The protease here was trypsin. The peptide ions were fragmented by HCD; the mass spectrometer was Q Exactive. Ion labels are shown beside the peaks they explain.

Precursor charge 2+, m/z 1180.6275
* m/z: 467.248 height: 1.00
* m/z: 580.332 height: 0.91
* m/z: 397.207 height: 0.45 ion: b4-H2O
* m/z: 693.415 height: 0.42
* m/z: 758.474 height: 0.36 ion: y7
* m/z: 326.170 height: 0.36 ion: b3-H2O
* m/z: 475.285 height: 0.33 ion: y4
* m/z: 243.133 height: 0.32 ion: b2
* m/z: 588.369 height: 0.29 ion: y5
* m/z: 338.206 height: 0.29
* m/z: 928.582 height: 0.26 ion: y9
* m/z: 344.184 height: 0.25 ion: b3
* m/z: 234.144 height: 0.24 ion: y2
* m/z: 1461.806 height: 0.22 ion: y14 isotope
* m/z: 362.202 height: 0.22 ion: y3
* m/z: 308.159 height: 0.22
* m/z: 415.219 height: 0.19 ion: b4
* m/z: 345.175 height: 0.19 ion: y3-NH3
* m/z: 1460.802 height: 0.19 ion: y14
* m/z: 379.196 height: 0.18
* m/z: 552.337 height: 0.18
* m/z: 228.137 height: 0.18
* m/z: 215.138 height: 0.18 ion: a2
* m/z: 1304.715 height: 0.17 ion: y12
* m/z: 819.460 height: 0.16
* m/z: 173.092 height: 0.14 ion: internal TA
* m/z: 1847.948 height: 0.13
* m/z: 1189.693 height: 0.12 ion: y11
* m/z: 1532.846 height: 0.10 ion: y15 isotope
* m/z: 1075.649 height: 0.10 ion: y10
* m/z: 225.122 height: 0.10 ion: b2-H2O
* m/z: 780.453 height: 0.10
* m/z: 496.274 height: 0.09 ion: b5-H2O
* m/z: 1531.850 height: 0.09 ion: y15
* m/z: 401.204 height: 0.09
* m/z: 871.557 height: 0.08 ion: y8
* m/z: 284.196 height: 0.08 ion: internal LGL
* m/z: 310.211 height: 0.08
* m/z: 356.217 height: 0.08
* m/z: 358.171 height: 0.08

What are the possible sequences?
1) ELTAVSNNAGVDNFGLGLLLQSK (confidence 99%)

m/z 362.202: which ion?
The identity of the m/z 362.202 peak is y3: the last 3 residues (QSK), charge 1+.

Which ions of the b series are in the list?
b2, b3 and b4.

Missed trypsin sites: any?
No missed cleavages.

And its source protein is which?
Succinyl-CoA:3-ketoacid coenzyme A transferase 1, mitochondrial (OXCT1, Q29551), residues 84 to 106; number of other genes with the same peptide: 14.